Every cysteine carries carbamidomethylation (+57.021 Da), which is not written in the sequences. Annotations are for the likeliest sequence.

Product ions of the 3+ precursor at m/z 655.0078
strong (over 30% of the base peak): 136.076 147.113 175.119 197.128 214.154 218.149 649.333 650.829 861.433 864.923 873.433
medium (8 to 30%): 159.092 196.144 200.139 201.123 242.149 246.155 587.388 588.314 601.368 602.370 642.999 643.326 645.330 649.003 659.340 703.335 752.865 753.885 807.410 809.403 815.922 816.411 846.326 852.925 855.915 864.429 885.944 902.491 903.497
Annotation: none
Candidates, best first: unknown
Measured neutral mass: 1962.002 Da

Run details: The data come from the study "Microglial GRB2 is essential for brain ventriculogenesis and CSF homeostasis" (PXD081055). The biological material was derived from Mus musculus. Protease: trypsin. Fragmentation: HCD; instrument: Q Exactive Plus.